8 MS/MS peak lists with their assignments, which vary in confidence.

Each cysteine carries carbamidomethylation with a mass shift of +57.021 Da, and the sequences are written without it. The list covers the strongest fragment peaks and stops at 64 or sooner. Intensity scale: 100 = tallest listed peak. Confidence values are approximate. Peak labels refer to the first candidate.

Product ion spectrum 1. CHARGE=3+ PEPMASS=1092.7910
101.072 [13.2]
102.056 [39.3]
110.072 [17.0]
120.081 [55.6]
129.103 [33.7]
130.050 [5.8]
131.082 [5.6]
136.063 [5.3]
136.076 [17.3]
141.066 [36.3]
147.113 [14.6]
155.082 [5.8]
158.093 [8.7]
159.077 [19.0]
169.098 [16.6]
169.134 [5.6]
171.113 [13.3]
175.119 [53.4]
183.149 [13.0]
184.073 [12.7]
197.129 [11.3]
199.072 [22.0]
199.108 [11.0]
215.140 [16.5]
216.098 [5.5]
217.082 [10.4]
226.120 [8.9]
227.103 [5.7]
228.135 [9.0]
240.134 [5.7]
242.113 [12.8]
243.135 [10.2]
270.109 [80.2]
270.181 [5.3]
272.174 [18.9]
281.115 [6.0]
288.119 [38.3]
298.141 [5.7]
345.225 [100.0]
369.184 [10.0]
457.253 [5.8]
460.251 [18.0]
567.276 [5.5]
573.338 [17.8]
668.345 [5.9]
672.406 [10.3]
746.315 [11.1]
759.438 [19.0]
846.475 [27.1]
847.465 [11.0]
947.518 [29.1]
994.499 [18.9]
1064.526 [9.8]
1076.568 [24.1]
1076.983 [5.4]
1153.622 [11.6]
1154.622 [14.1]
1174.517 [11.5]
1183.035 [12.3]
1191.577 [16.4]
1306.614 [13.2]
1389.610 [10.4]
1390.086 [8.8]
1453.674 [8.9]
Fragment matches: 101.072 (immonium Q) | 102.056 (immonium E) | 120.081 (immonium F) | 131.082 (a2) | 141.066 (b2-H2O) | 158.093 (y1-NH3) | 159.077 (b2) | 171.113 (internal LG) | 175.119 (y1) | 199.072 (internal SE-H2O) | 215.140 (internal EL-CO) | 217.082 (internal SE) | 228.135 (internal LGG) | 243.135 (internal EL) | 270.109 (b3-H2O) | 288.119 (b3) | 345.225 (y3) | 460.251 (y4) | 573.338 (y5) | 672.406 (y6) | 759.438 (y7) | 846.475 (y8) | 947.518 (y9) | 1076.568 (y10) | 1076.983 (y19 2+) | 1174.517 (y21-NH3 2+) | 1183.035 (y21 2+) | 1191.577 (y11) | 1306.614 (y12) | 1389.610 (y26-H3PO4 2+) | 1453.674 (y13)
Hits: {"ASELGGSET[+79.9663]PDRAQNDDFDDETSSVIDGLR": "60%", "ASELGGS[+79.9663]ETPDRAQNDDFDDETSSVIDGLR": "30%"}
Same sequence; the site is what is uncertain.
Taxon: Neurospora crassa; Measured neutral mass: 3275.351 Da

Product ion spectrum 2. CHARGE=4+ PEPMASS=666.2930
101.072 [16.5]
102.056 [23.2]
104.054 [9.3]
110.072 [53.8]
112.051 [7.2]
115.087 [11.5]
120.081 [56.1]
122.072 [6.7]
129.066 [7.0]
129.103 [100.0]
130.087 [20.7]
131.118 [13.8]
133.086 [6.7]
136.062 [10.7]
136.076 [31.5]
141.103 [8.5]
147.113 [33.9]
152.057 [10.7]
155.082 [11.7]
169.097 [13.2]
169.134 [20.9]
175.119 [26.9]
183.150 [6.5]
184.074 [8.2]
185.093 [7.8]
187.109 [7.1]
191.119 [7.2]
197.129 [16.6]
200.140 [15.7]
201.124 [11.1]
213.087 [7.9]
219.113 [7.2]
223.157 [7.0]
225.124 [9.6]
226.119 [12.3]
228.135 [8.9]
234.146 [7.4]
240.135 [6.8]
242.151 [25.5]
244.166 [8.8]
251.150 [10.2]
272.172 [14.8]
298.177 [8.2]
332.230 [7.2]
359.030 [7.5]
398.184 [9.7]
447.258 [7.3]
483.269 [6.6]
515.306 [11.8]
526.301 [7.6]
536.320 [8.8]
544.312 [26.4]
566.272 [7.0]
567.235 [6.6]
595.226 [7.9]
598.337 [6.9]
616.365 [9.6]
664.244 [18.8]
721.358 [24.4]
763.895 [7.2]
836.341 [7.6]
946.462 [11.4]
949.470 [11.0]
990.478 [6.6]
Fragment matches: 101.072 (immonium Q) | 104.054 (immonium M) | 110.072 (immonium H) | 129.103 (y1-H2O) | 130.087 (y1-NH3) | 147.113 (y1) | 234.146 (y2) | 398.184 (b4-H3PO4) | 567.235 (a5) | 595.226 (b5) | 664.244 (b6-H2O) | 721.358 (y7) | 836.341 (b8-H2O) | 946.462 (y9)
Hits: {"RGS[+79.9663]DVSATSNGDSGHHAPQPASMTSK": "60%"}
Measured neutral mass: 2661.143 Da

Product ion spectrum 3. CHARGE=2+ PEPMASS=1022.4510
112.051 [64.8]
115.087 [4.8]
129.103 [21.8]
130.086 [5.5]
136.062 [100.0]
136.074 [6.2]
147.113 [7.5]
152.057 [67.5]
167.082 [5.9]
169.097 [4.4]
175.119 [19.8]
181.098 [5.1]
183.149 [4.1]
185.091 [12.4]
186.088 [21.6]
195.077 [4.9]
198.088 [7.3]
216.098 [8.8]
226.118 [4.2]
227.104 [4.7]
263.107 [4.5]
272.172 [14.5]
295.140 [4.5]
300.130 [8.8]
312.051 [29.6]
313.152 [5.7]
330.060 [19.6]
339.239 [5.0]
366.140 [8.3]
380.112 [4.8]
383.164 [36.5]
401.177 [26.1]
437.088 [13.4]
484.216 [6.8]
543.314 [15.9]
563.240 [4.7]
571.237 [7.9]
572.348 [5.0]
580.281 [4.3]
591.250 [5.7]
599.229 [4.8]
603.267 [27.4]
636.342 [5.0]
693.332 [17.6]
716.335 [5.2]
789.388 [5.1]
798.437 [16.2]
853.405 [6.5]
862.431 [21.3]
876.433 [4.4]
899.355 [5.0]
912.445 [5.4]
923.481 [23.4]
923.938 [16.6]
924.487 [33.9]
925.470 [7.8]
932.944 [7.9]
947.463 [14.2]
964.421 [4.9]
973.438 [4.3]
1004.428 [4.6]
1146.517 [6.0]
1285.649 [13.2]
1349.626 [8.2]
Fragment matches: 129.103 (y1-H2O) | 130.086 (y1-NH3) | 147.113 (y1) | 186.088 (b2) | 300.130 (b3) | 383.164 (b4-H2O) | 401.177 (b4) | 636.342 (y5) | 798.437 (y7-CH4SO) | 862.431 (y7) | 1349.626 (y12)
Hits: {"ANNTIT[+79.9663]PSSSEPEM[+15.9949]TQIK": "85%"}
Formula: C80H135N22O36PS; Mass error: +0.3 ppm; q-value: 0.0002; Taxon: Neurospora crassa; Measured neutral mass: 2042.887 Da

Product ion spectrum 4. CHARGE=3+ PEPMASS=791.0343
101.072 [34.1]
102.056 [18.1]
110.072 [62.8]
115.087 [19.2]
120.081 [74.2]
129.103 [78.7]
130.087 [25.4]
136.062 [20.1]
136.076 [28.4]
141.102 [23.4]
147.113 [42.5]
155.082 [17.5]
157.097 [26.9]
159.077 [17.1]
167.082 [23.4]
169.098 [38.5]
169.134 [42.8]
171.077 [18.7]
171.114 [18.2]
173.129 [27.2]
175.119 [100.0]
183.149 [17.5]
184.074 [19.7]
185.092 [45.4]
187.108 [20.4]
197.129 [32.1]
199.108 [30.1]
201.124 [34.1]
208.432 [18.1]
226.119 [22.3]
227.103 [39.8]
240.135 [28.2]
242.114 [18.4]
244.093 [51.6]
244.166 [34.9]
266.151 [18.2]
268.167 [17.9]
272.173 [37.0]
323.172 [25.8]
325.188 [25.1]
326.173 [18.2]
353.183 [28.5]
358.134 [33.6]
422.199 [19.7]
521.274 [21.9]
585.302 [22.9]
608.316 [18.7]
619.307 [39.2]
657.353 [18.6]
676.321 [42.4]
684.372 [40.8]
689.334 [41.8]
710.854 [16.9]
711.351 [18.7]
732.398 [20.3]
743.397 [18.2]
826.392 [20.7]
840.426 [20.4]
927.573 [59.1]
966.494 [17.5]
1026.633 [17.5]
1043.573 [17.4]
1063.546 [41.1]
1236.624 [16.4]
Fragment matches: 102.056 (immonium E) | 120.081 (immonium F) | 175.119 (y1) | 585.302 (b5) | 619.307 (y5) | 684.372 (b6) | 732.398 (y6) | 840.426 (b8-H3PO4) | 966.494 (y8) | 1063.546 (y9)
Hits: {"AREEVVSS[+79.9663]PDGTPSFISIEDR": "50%", "AREEVVS[+79.9663]SPDGTPSFISIEDR": "35%", "AREEVVSSPDGT[+79.9663]PSFISIEDR": "5%"}
Same sequence; the site is what is uncertain.
Taxon: Neurospora crassa; Measured neutral mass: 2370.081 Da

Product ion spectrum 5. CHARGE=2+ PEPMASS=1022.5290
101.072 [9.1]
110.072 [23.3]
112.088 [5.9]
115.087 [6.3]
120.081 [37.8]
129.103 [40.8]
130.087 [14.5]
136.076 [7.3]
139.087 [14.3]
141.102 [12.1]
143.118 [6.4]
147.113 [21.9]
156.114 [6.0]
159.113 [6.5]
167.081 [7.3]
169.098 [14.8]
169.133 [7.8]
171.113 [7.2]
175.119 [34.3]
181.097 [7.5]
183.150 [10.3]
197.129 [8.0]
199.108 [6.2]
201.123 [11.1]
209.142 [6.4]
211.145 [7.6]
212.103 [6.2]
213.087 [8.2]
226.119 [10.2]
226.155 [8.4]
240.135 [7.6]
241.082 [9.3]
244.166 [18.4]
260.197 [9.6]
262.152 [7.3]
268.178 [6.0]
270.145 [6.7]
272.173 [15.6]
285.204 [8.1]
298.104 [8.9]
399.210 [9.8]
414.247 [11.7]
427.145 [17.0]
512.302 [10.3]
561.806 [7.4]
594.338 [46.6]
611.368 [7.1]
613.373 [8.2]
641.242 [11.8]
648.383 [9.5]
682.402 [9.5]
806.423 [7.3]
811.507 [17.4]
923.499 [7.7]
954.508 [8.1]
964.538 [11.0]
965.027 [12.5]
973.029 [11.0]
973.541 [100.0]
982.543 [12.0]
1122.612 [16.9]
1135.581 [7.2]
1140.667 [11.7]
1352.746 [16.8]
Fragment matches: 112.088 (immonium R-NH3) | 175.119 (y1) | 268.178 (b2-NH3) | 285.204 (b2) | 414.247 (b3) | 594.338 (b5-H3PO4) | 613.373 (y5) | 806.423 (b7-H3PO4) | 811.507 (y7) | 973.541 (prec-H3PO4 2+) | 1135.581 (b10-H3PO4) | 1140.667 (y10) | 1352.746 (y12)
Hits: {"KREPT[+79.9663]PDLTDVVPVIER": "90%"}
Formula: C86H147N24O31P; Mass error: +1.6 ppm; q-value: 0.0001; Taxon: Neurospora crassa; Measured neutral mass: 2043.043 Da

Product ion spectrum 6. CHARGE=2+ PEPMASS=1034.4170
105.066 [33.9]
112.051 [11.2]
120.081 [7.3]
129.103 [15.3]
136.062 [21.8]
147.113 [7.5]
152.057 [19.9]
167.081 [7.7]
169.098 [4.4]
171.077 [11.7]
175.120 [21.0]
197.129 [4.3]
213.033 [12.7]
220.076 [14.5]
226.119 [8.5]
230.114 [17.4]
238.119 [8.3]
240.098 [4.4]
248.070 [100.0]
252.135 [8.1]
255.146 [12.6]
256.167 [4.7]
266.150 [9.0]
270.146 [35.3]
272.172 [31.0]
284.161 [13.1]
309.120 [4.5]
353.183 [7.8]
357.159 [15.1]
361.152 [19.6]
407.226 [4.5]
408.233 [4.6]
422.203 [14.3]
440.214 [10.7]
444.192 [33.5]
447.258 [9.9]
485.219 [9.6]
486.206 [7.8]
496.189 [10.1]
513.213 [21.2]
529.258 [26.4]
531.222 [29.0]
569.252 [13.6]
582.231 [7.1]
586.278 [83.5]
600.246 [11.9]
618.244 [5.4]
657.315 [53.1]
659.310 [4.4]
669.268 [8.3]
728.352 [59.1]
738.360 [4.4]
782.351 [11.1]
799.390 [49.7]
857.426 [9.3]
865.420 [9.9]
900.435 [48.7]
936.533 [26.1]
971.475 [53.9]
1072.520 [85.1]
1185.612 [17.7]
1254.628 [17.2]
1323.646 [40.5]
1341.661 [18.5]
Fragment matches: 175.120 (y1) | 220.076 (a2) | 226.119 (internal AGP) | 248.070 (b2) | 255.146 (y2-NH3) | 272.172 (y2) | 361.152 (b3) | 444.192 (b4-H3PO4) | 529.258 (y4) | 531.222 (b5-H3PO4) | 569.252 (y5-NH3) | 586.278 (y5) | 657.315 (y6) | 728.352 (y7) | 799.390 (y8) | 900.435 (y9) | 971.475 (y10) | 1072.520 (y11) | 1185.612 (y12) | 1254.628 (y13-H3PO4) | 1341.661 (y14-H3PO4)
Hits: {"SCLT[+79.9663]SSS[+79.9663]ITATAAAGPCPR": "65%", "SCLTS[+79.9663]SS[+79.9663]ITATAAAGPCPR": "25%"}
Same sequence; the site is what is uncertain.
Taxon: Neurospora crassa; Measured neutral mass: 2066.819 Da

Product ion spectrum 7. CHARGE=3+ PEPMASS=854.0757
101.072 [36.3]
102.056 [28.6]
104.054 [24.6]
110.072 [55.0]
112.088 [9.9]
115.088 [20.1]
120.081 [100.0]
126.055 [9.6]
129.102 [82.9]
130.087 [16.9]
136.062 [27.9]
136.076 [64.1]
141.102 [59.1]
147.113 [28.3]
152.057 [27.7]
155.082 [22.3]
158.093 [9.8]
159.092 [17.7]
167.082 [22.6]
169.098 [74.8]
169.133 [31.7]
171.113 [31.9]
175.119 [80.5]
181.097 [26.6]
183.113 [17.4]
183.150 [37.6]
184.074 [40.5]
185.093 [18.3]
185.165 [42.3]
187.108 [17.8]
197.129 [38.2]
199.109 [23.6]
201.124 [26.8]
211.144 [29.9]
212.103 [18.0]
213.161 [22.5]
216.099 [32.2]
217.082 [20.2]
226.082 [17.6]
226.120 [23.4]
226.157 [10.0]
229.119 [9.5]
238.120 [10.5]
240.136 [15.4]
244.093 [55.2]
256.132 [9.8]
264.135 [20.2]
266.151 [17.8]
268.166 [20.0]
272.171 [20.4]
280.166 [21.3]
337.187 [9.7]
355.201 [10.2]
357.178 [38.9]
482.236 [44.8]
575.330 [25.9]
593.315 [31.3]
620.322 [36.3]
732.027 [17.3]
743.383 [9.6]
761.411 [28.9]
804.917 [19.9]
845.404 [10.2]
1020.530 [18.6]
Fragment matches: 110.072 (immonium H) | 112.088 (immonium R-NH3) | 141.102 (a2) | 158.093 (y1-NH3) | 169.098 (b2) | 175.119 (y1) | 238.120 (internal SPA-H2O) | 240.136 (internal PAA) | 256.132 (internal SPA) | 266.151 (internal PAP) | 268.166 (b3) | 337.187 (b4-H2O) | 355.201 (b4) | 593.315 (y5) | 620.322 (b12-NH3 2+) | 743.383 (y7-H2O) | 761.411 (y7)
Hits: {"APVSAS[+79.9663]PLLPRSPAAHS[+79.9663]PAPPHSR": "45%", "APVSASPLLPRS[+79.9663]PAAHS[+79.9663]PAPPHSR": "25%", "APVSAS[+79.9663]PLLPRS[+79.9663]PAAHSPAPPHSR": "15%"}
Same sequence; the site is what is uncertain.
Measured neutral mass: 2559.205 Da

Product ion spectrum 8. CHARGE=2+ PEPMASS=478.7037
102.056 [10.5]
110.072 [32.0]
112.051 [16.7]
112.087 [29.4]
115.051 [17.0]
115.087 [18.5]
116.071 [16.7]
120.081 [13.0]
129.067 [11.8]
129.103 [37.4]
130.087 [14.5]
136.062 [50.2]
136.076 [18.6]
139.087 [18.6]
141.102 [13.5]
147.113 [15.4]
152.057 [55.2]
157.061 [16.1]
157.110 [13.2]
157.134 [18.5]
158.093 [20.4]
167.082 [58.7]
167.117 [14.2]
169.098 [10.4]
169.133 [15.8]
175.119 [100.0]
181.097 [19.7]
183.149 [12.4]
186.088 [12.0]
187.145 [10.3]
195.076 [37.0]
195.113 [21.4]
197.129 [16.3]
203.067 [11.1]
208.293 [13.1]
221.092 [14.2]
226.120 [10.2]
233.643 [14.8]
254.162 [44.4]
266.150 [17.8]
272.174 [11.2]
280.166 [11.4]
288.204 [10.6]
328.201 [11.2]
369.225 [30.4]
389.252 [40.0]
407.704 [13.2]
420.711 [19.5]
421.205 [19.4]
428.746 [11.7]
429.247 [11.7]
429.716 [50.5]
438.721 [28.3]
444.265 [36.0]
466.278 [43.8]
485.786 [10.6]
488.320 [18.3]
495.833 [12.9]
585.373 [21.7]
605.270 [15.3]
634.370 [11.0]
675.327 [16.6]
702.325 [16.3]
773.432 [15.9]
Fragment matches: 102.056 (immonium E) | 112.087 (immonium R-NH3) | 157.110 (y1-H2O) | 158.093 (y1-NH3) | 175.119 (y1) | 254.162 (b2) | 429.716 (prec-H3PO4 2+) | 605.270 (y5-H3PO4) | 702.325 (y6-H3PO4)
Hits: {"RPT[+79.9663]MSER": "55%", "RPTMS[+79.9663]ER": "40%"}
Same sequence; the site is what is uncertain.
Taxon: Neurospora crassa; Measured neutral mass: 955.393 Da

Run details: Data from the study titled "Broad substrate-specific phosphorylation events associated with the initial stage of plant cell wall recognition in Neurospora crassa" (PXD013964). The sample was sourced from Neurospora crassa. The study asks how Neurospora crassa changes protein phosphorylation in the first minutes after sensing plant cell wall-related sugars. Sucrose-grown wild-type mycelium was starved briefly, then shifted for 2 min to D-galacturonic acid plus L-rhamnose, D-glucose, D-xylose, cellobiose or glucomannodextrins, or kept for 1 h without carbon, with 4 biological replicates. Global proteome and IMAC-enriched phosphoproteome were measured label-free. Enzymatic digestion was performed using trypsin. For these measurements the instrument was Q Exactive.